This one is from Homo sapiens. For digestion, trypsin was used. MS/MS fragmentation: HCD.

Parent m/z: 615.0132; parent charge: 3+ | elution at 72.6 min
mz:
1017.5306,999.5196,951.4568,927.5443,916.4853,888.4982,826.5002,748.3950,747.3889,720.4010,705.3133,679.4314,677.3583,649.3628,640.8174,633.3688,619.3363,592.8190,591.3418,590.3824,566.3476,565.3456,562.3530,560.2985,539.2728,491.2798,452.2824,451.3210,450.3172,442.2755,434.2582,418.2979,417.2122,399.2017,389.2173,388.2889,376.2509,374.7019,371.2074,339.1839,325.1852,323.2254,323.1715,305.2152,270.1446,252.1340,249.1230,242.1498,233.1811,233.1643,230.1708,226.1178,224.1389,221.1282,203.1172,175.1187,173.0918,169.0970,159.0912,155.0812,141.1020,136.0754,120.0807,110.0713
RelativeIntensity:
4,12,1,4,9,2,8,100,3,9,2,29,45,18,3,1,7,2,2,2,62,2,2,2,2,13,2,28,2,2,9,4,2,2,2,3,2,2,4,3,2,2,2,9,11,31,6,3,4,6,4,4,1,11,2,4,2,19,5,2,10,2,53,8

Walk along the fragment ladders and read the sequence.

The precursor has m/z 615.0132 and charge 3+, which gives a neutral mass of 1842.018 Da.

y ladder, starting at 19.018 for water plus a proton, read from the C-terminus:
y1 451.3210: +432.3032 = K(+304.21)
y2 566.3476: +115.0266 = D
y3 679.4314: +113.0838 = L/I
y4 826.5002: +147.0688 = F
y5 927.5443: +101.0441 = T
From the final y ion to the full peptide (MH+): 915.48 = a gap, not read here

b ladder, read from the N-terminal end, beginning with a proton (1.007):
b1 434.2582: +433.2509 = E with the terminal +304.21
b2 491.2798: +57.0216 = G
b3 677.3583: +186.0785 = W
b4 748.3950: +71.0367 = A
b6 916.4853: +168.0903 = a gap (could be A + P, in either order)
b7 1017.5306: +101.0453 = T

These singly charged ions give only part of the sequence: (+304.21)-EGWA{168.0903}TFLDK(+304.21). L = Leu or Ile.

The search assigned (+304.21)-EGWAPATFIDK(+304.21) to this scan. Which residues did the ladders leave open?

168.0903: PA, 168.090 by calculation
The peptide's calculated mass is 1842.017 Da.

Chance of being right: 99%
Identified fragments:
m/z 748.3950: b4
m/z 566.3476: y2
m/z 120.0807: imm(F)
m/z 677.3583: b3
m/z 252.1340: internal PAT-H2O
m/z 679.4314: y3
m/z 451.3210: y1
m/z 169.0970: internal AP
m/z 649.3628: a3
m/z 491.2798: b2
m/z 999.5196: b7-H2O
m/z 270.1446: internal PAT
m/z 221.1282: internal TF-CO
m/z 141.1020: internal AP-CO
m/z 434.2582: b1
m/z 720.4010: a4
m/z 916.4853: b6
m/z 305.2152: cleaved tag
m/z 826.5002: y4
m/z 249.1230: internal TF
m/z 159.0912: imm(W)
m/z 1017.5306: b7
m/z 927.5443: y5
m/z 173.0918: internal AT
m/z 417.2122: internal PATF
m/z 155.0812: internal AT-H2O